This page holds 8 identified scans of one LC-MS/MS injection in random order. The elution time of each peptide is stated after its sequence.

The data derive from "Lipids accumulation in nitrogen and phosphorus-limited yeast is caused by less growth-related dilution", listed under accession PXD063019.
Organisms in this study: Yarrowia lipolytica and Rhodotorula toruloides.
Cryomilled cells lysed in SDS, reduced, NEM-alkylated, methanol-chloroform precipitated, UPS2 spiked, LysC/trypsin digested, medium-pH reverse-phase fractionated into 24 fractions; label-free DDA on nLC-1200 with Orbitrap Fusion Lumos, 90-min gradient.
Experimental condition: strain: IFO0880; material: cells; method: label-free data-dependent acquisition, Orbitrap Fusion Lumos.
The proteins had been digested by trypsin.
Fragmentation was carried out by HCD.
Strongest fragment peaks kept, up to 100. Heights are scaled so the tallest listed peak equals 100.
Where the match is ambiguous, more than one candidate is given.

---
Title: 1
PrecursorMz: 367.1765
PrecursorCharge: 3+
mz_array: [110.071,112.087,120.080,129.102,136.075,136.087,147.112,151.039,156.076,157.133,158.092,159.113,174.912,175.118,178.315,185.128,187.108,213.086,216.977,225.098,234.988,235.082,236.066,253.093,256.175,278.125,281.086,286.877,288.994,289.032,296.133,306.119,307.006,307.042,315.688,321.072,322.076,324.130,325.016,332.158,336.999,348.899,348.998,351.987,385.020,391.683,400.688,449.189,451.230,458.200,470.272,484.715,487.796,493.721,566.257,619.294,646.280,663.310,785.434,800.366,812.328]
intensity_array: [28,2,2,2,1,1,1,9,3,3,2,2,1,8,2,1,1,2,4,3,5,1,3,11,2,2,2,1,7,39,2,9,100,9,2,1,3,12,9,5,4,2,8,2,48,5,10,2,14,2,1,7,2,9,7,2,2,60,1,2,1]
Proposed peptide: LADHPDFER (confidence 0.99)
Assignments: y1 = 175.118 | y3 = 451.230 | y4 = 566.257 | y5 = 663.310 | y5 2+ = 332.158 | y6 = 800.366 | y6 2+ = 400.688 | y7 2+ = 458.200 | y8 2+ = 493.721 | b2 = 185.128 | y1-NH3 = 158.092 | y5-NH3 = 646.280 | y6-H2O 2+ = 391.683 | y8-H2O 2+ = 484.715 | a2 = 157.133 | int. ADH = 324.130 | immonium H = 110.071 | immonium R-NH3 = 112.087 | immonium F = 120.080
Recorded at 28.0 min

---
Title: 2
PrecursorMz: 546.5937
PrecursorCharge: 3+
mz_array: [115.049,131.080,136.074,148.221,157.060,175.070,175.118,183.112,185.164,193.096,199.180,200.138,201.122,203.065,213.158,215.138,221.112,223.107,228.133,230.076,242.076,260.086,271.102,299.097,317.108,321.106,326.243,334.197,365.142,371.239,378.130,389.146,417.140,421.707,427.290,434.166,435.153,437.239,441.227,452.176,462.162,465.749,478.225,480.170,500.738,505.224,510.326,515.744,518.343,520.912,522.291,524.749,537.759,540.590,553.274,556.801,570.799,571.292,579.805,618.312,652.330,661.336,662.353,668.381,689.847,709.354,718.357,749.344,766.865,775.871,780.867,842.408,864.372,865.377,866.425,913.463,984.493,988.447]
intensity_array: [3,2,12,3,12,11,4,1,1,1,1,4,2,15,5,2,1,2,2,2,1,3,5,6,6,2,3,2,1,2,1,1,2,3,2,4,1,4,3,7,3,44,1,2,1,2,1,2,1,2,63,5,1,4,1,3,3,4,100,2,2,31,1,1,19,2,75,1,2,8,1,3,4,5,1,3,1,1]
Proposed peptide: SDGGYN(deam)LGGMTGRPVR (confidence 0.99)
Assignments: y1 = 175.118 | y3 = 371.239 | y8 2+ = 437.239 | y9 2+ = 465.749 | y10 2+ = 522.291 | y11 2+ = 579.805 | y12 2+ = 661.336 | y13 2+ = 689.847 | y14 2+ = 718.357 | y15 2+ = 775.871 | b2 = 203.065 | b3 = 260.086 | b4 = 317.108 | b5 = 480.170 | y6-NH3 = 668.381 | y9-NH3 = 913.463 | y11-H2O 2+ = 570.799 | y11-NH3 2+ = 571.292 | y12-H2O 2+ = 652.330 | y14-H2O 2+ = 709.354 | y15-H2O 2+ = 766.865 | b3-H2O = 242.076 | b4-H2O = 299.097 | b5-H2O = 462.162 | a2 = 175.070 | a5 = 452.176 | precursor-H2O 3+ = 540.590 | int. GG = 115.049 | int. LGG = 228.133 | int. DGG = 230.076 | immonium Y = 136.074
Recorded at 43.5 min

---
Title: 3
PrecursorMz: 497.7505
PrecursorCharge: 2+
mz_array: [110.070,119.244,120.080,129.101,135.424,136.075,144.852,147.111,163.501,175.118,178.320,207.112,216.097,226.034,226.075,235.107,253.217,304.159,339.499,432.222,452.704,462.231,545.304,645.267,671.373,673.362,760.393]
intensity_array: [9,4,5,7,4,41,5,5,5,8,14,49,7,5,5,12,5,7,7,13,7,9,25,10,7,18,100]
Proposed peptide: AYSQLQER (confidence 0.99)
Assignments: y1 = 175.118 | y2 = 304.159 | y3 = 432.222 | y4 = 545.304 | y5 = 673.362 | y6 = 760.393 | y7 2+ = 462.231 | b2 = 235.107 | a2 = 207.112 | int. SQ = 216.097 | immonium Y = 136.075
Recorded at 21.1 min

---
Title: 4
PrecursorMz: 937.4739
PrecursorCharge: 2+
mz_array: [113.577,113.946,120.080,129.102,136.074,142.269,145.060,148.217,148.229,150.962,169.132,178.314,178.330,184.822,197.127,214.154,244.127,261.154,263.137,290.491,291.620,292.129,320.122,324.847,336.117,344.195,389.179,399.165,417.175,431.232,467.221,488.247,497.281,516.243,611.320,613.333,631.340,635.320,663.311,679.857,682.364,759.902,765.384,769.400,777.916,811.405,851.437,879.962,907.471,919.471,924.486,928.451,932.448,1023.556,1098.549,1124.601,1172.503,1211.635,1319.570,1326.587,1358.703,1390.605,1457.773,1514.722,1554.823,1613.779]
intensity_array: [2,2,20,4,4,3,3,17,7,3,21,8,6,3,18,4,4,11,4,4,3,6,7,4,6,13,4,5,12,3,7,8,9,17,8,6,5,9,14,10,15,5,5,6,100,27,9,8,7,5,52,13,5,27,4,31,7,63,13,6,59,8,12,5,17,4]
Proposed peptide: N(deam)GFPVFSTVIEANHVNK (confidence 0.99)
Assignments: y2 = 261.154 | y4 = 497.281 | y5 = 611.320 | y6 = 682.364 | y7 = 811.405 | y8 = 924.486 | y9 = 1023.556 | y10 = 1124.601 | y11 = 1211.635 | y12 = 1358.703 | y12 2+ = 679.857 | y13 = 1457.773 | y14 = 1554.823 | y14 2+ = 777.916 | y16 2+ = 879.962 | b3 = 320.122 | b4 = 417.175 | b5 = 516.243 | b6 = 663.311 | b14 = 1514.722 | b15 = 1613.779 | y1-H2O = 129.102 | y2-NH3 = 244.127 | y14-NH3 2+ = 769.400 | b4-H2O = 399.165 | b9-H2O = 932.448 | a2 = 145.060 | a3 = 292.129 | a4 = 389.179 | a5 = 488.247 | a6 = 635.320 | int. PV-CO = 169.132 | int. PV = 197.127 | int. FPV = 344.195 | int. PVFSTV = 631.340 | immonium F = 120.080
Recorded at 79.4 min

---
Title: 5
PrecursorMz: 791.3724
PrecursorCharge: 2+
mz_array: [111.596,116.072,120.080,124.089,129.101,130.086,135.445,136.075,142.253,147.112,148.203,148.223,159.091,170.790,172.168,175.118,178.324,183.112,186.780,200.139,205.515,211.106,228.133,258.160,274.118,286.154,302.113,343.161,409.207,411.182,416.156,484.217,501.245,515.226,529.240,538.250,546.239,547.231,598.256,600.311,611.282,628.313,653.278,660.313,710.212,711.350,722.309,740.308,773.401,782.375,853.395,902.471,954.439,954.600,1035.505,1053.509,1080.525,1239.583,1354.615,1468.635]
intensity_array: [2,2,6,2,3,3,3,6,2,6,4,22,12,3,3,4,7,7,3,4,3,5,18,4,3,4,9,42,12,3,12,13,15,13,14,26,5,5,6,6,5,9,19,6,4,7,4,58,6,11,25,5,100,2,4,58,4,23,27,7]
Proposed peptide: INDWVTISN(deam)EFDK (confidence 0.99)
Assignments: y1 = 147.112 | y3 = 409.207 | y4 = 538.250 | y5 = 653.278 | y6 = 740.308 | y7 = 853.395 | y8 = 954.439 | y9 = 1053.509 | y10 = 1239.583 | y11 = 1354.615 | b2 = 228.133 | b3 = 343.161 | b4 = 529.240 | b5 = 628.313 | y1-H2O = 129.101 | y1-NH3 = 130.086 | y9-H2O = 1035.505 | b2-NH3 = 211.106 | b5-NH3 = 611.282 | b6-H2O = 711.350 | a2 = 200.139 | a4 = 501.245 | a5 = 600.311 | precursor-H2O 2+ = 782.375 | int. WV-CO = 258.160 | int. DW-CO = 274.118 | int. WV = 286.154 | int. DW = 302.113 | int. NDW = 416.156 | int. NDWV = 515.226 | immonium F = 120.080 | immonium W = 159.091
Recorded at 67.6 min

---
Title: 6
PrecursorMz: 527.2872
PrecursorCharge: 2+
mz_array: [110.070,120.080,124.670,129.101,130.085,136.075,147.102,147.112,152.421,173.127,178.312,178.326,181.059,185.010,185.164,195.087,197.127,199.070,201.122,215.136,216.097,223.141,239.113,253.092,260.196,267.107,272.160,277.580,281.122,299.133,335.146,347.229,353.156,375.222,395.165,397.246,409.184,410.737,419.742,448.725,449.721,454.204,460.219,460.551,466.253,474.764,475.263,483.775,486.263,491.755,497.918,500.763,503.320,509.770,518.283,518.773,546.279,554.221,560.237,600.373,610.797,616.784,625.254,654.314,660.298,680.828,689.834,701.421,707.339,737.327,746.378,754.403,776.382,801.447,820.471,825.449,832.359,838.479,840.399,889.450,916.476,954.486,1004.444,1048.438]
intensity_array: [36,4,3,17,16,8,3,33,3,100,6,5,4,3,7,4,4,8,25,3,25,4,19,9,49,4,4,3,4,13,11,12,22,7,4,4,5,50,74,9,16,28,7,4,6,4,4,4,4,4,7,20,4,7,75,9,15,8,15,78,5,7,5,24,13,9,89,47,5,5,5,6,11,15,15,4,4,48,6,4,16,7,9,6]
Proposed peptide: SQHTPGVSLK (confidence 0.99)
Assignments: y1 = 147.112 | y2 = 260.196 | y3 = 347.229 | y5 = 503.320 | y6 = 600.373 | y7 = 701.421 | y8 = 838.479 | y8 2+ = 419.742 | y9 2+ = 483.775 | b2 = 216.097 | b3 = 353.156 | b4 = 454.204 | b7 = 707.339 | y1-H2O = 129.101 | y1-NH3 = 130.085 | y8-H2O = 820.471 | y8-H2O 2+ = 410.737 | y9-H2O 2+ = 474.764 | y9-NH3 2+ = 475.263 | b2-NH3 = 199.070 | b3-H2O = 335.146 | b9-H2O = 889.450 | precursor-H2O 2+ = 518.283 | precursor-NH3 2+ = 518.773 | int. SL-CO = 173.127 | int. SL = 201.122 | int. HT = 239.113 | immonium H = 110.070
Recorded at 31.8 min

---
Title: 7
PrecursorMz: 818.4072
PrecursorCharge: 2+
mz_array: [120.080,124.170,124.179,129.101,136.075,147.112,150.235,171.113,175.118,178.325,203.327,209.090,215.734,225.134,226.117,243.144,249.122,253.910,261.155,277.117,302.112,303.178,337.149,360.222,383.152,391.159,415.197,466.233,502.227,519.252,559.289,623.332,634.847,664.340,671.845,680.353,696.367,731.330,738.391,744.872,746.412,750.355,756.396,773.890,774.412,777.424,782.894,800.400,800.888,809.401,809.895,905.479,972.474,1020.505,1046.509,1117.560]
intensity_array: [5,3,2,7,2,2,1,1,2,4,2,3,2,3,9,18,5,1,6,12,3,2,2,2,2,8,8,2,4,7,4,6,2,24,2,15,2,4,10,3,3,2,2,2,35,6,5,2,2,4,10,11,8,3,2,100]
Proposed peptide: FENKPDQLPTYGRA (confidence 0.99)
Assignments: y3 = 303.178 | y4 = 466.233 | y6 = 664.340 | y7 = 777.424 | y8 = 905.479 | y9 = 1020.505 | y10 = 1117.560 | y10 2+ = 559.289 | y11 2+ = 623.332 | y12 2+ = 680.353 | y13 2+ = 744.872 | b2 = 277.117 | b3 = 391.159 | b4 = 519.252 | b6 = 731.330 | b8 = 972.474 | b13 2+ = 773.890 | y12-NH3 2+ = 671.845 | b4-NH3 = 502.227 | a2 = 249.122 | precursor-H2O 2+ = 809.401 | precursor-NH3 2+ = 809.895 | int. NK = 243.144 | immonium F = 120.080 | immonium Y = 136.075
Recorded at 64.7 min

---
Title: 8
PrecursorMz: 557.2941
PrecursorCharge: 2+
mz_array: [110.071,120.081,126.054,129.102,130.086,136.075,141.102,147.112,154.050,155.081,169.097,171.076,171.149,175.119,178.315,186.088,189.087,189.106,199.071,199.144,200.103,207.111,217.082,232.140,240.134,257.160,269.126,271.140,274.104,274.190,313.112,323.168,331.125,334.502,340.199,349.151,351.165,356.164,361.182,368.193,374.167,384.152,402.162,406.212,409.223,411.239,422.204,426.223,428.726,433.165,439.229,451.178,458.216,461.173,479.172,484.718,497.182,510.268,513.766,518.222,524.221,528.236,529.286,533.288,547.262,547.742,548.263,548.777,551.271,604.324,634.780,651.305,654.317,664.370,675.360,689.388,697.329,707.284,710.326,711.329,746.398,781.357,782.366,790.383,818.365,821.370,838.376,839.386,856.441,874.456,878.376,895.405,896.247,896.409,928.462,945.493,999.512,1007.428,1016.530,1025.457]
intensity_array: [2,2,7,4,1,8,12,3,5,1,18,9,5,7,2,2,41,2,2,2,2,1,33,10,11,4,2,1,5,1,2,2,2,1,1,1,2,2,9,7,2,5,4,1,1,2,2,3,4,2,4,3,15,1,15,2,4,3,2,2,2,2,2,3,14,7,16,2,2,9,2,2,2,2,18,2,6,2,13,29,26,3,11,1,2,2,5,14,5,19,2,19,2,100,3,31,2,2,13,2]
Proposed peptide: PAAQAAAQMVR (confidence 0.99)
Assignments: y1 = 175.119 | y2 = 274.190 | y4 = 533.288 | y5 = 604.324 | y6 = 675.360 | y7 = 746.398 | y8 = 874.456 | y9 = 945.493 | y10 = 1016.530 | b2 = 169.097 | b3 = 240.134 | b4 = 368.193 | b5 = 439.229 | b6 = 510.268 | y2-NH3 = 257.160 | y9-NH3 = 928.462 | y10-NH3 = 999.512 | b4-NH3 = 351.165 | b5-NH3 = 422.204 | a2 = 141.102 | a4 = 340.199 | precursor-NH3 2+ = 548.777 | int. AAQ = 271.140
Recorded at 31.7 min